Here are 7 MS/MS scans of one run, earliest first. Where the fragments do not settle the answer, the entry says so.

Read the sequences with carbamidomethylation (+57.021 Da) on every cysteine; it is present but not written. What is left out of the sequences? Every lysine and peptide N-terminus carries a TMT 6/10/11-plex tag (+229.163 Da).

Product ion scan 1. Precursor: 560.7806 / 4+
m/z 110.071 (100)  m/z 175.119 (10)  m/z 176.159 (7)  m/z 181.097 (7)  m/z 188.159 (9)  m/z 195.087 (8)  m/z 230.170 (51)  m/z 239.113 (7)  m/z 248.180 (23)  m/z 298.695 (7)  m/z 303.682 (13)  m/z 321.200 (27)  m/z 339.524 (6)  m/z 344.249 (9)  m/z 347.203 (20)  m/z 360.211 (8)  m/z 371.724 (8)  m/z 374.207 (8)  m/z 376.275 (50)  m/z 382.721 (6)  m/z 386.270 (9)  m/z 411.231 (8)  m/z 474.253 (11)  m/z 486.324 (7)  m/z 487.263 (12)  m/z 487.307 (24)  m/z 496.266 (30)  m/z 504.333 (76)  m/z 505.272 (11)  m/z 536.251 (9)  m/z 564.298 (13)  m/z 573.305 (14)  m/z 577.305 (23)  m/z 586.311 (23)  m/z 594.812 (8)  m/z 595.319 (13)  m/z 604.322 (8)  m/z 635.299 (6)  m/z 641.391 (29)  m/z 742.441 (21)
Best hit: RT[Phospho]HSAGTSPT[Phospho]ITHQK
Match confidence: doubtful
Other possibilities: RTHS[Phospho]AGTSPT[Phospho]ITHQK, doubtful; RT[Phospho]HSAGTS[Phospho]PTITHQK, doubtful; RTHS[Phospho]AGTS[Phospho]PTITHQK, doubtful
Observed mass: 2239.093 Da
Matched peaks, assuming the first: 110.07 imm(H), 504.33 y2, 230.17 tag ion, 376.28 y1, 641.39 y3, 321.20 y3²⁺, 487.31 y2-NH3, 742.44 y4, 347.20 b4-H3PO4²⁺, 505.27 b8-H3PO4²⁺, 386.27 b1, 411.23 b6-H3PO4²⁺, 371.72 y4²⁺, 486.32 y2-H2O, 239.11 internal TH, 382.72 b5-H3PO4²⁺

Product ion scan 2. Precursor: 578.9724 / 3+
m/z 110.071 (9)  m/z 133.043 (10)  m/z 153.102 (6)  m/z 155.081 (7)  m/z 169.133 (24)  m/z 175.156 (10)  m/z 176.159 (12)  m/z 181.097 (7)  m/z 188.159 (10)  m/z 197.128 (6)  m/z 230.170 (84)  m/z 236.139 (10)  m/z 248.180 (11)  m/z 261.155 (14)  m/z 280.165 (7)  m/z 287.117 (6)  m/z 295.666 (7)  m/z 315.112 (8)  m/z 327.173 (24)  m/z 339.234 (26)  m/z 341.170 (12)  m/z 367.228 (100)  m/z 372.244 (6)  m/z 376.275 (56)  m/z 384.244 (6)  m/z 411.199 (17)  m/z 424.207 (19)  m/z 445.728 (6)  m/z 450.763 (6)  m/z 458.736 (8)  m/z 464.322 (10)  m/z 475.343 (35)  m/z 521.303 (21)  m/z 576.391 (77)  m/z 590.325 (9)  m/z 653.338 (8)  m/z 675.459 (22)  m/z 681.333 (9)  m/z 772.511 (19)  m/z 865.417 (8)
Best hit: HPGCTT[Phospho]PVTVK
Match confidence: leaning
Other possibilities: HPGCT[Phospho]TPVTVK, doubtful
Observed mass: 1733.895 Da
Matched peaks, assuming the first: 367.23 b1, 230.17 tag ion, 576.39 y3, 376.28 y1, 475.34 y2, 339.23 a1, 169.13 internal PV-CO, 675.46 y4, 521.30 b3, 772.51 y5, 261.16 b3²⁺, 341.17 b4²⁺, 133.04 imm(C(cam)), 681.33 b4, 110.07 imm(H), 865.42 b6-H3PO4, 653.34 a4, 315.11 internal PGC, 155.08 internal PG, 197.13 internal PV

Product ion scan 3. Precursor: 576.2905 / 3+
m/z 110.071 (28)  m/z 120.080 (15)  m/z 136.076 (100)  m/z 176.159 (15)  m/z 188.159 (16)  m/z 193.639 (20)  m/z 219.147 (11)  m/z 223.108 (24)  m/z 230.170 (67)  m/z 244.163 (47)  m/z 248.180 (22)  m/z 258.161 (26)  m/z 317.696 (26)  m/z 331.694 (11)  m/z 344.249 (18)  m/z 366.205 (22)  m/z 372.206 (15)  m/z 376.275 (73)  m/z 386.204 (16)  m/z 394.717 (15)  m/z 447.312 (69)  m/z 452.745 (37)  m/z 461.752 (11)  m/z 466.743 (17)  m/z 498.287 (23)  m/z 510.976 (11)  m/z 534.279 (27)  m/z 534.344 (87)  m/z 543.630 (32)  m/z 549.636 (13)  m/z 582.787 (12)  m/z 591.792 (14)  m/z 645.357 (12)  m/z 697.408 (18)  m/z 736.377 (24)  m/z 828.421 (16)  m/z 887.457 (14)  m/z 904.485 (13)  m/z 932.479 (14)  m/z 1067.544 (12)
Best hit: REFS[Phospho]GGSYSAK
Match confidence: confident
Calculated monoisotopic mass: 1725.8493 Da
Precursor mass error: +0.2 ppm
Bonds covered: 7 of 10
Observed mass: 1725.850 Da
Matched peaks: 136.08 imm(Y), 534.34 y3, 376.28 y1, 447.31 y2, 230.17 tag ion, 543.63 parent-H3PO4³⁺, 258.16 b2²⁺, 498.29 b2-NH3, 366.21 b4-H3PO4²⁺, 193.64 b1²⁺, 697.41 y4, 466.74 b7-H3PO4²⁺, 120.08 imm(F), 394.72 b5-H3PO4²⁺, 591.79 b9-H3PO4²⁺, 932.48 b7-H3PO4, 645.36 b3-NH3, 331.69 b3²⁺

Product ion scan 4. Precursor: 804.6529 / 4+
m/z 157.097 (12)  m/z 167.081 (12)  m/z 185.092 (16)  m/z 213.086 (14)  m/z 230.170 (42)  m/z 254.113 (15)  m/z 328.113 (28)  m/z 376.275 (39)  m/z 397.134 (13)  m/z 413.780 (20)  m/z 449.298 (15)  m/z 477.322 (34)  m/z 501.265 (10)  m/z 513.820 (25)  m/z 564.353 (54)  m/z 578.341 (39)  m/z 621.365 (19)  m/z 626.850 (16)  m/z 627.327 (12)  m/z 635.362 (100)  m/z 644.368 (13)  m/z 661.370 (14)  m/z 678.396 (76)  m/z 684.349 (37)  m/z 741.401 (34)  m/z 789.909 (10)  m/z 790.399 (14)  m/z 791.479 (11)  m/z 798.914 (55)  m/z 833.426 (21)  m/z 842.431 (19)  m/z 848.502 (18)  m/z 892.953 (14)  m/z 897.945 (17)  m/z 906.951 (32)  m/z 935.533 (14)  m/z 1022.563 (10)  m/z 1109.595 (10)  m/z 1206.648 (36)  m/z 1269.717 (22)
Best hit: GKLS[Phospho]AEENPDDSEVPSSSGINSTK
Match confidence: confident
Calculated monoisotopic mass: 3214.5851 Da
Precursor mass error: -0.8 ppm
Bonds covered: 12 of 23
Observed mass: 3214.582 Da
Matched peaks: 635.36 b8-H3PO4²⁺, 678.40 y4, 798.91 b11-H3PO4²⁺, 564.35 y3, 230.17 tag ion, 578.34 b7-H3PO4²⁺, 376.28 y1, 684.35 b8²⁺, 1206.65 y10, 477.32 y2, 741.40 b10-H3PO4²⁺, 906.95 b13-H3PO4²⁺, 328.11 internal PDD, 513.82 b6-H3PO4²⁺, 1269.72 b8-H3PO4, 413.78 b4-H3PO4²⁺, 842.43 b12-H3PO4²⁺, 848.50 y6, 185.09 internal PS, 449.30 b5-H3PO4²⁺, 661.37 y4-NH3, 935.53 y7, 213.09 internal PD, 627.33 b7²⁺, 167.08 internal PS-H2O, 157.10 internal PS-CO, 791.48 y5, 1022.56 y8, 1109.60 y9

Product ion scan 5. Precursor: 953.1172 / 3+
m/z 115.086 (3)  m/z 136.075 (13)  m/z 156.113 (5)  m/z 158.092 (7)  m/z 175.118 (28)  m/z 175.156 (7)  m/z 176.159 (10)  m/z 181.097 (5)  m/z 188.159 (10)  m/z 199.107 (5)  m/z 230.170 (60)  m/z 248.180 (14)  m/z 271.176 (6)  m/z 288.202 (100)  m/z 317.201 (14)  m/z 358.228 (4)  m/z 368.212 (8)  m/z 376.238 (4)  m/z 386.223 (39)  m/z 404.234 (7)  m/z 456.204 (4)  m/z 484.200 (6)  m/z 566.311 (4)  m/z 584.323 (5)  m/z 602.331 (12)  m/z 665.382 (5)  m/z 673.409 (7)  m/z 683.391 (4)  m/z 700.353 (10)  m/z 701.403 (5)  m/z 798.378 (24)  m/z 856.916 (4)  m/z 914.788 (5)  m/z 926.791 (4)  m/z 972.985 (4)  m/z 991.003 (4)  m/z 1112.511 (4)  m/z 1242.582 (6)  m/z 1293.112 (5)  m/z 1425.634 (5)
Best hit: SSPTVYNS[Phospho]PTDKEDYMTDLR
Match confidence: leaning
Other possibilities: SSPTVY[Phospho]NSPTDKEDYMTDLR, doubtful
Observed mass: 2856.330 Da
Matched peaks, assuming the first: 288.20 y2, 230.17 tag ion, 386.22 b2-H2O, 175.12 y1, 798.38 y6, 317.20 b1, 136.08 imm(Y), 602.33 b4, 700.35 y9²⁺, 673.41 a5, 404.23 b2, 158.09 y1-NH3, 271.18 y2-NH3, 199.11 internal PT, 701.40 b5, 584.32 b4-H2O, 1293.11 b19-H3PO4²⁺, 181.10 internal PT-H2O, 376.24 a2, 856.92 y12²⁺, 683.39 b5-H2O

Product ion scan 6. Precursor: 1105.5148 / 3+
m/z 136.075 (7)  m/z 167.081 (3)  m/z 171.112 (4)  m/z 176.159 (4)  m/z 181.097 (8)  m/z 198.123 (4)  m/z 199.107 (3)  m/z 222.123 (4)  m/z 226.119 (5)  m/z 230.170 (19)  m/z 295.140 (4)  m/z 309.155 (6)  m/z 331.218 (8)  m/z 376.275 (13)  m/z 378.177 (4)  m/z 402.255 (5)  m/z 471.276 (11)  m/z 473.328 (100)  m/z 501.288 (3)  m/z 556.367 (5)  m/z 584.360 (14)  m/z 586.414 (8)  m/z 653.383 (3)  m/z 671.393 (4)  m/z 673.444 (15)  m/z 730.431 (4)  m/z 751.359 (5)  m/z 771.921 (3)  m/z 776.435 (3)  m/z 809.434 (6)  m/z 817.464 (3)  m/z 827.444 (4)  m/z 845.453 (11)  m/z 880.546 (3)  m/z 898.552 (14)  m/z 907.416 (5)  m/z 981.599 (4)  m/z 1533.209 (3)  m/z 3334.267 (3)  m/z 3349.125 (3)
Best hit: TAS[Phospho]ISSSPSEGTPTVGSYGCT[Phospho]PQSLPK
Match confidence: tentative
Other possibilities: TASISSS[Phospho]PSEGTPTVGSYGCT[Phospho]PQSLPK, doubtful; TAS[Phospho]ISSSPSEGT[Phospho]PTVGSYGCTPQSLPK, doubtful
Observed mass: 3313.523 Da
Matched peaks, assuming the first: 473.33 y2, 230.17 tag ion, 673.44 y4, 584.36 b4-H3PO4, 898.55 y6, 376.28 y1, 471.28 b3-H3PO4, 845.45 b7-H3PO4, 331.22 b1, 586.41 y3, 181.10 internal TP-H2O, 136.08 imm(Y), 402.26 b2, 226.12 internal PQ, 751.36 b5-H2O, 198.12 internal PQ-CO, 671.39 b5-H3PO4, 981.60 y7-H3PO4, 171.11 internal TP-CO, 199.11 internal TP, 880.55 y6-H2O

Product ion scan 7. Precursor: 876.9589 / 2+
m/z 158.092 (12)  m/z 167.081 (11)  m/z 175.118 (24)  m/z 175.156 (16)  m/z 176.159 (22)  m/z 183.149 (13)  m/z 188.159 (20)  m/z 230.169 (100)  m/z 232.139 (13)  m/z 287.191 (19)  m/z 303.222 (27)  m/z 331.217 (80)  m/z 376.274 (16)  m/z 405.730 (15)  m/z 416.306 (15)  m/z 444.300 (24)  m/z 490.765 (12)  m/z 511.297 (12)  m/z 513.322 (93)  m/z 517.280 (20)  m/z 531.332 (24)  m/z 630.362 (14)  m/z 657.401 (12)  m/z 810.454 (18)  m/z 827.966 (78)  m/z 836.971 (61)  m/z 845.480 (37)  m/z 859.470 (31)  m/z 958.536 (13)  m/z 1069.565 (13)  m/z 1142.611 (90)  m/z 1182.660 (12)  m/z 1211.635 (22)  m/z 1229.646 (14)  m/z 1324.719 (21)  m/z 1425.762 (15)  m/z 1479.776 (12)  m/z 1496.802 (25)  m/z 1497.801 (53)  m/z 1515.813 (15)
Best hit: TIS[Phospho]PAESTALLQGR
Match confidence: confident
Calculated monoisotopic mass: 1751.9022 Da
Precursor mass error: +0.6 ppm
Bonds covered: 7 of 13
Observed mass: 1751.903 Da
Matched peaks: 230.17 tag ion, 513.32 b3-H3PO4, 1142.61 y11, 331.22 b1, 827.97 parent-H3PO4²⁺, 845.48 y8, 303.22 a1, 444.30 b2, 175.12 y1, 1211.64 y12-H3PO4, 1324.72 y13-H3PO4, 810.45 b6-H3PO4, 416.31 a2, 1069.57 b9-H3PO4, 232.14 y2, 1182.66 b10-H3PO4, 657.40 y6, 158.09 y1-NH3

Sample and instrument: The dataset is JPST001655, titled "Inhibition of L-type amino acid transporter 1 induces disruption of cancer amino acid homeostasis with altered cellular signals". The sample is from Homo sapiens. Recorded for this sample: material: biliary tract cancer cells; strain: KKU-100; time: 30 min; extract: Fe(III)-IMAC phosphopeptide enrichment. Enzymatic digestion was performed using trypsin. Instrument used: Q Exactive.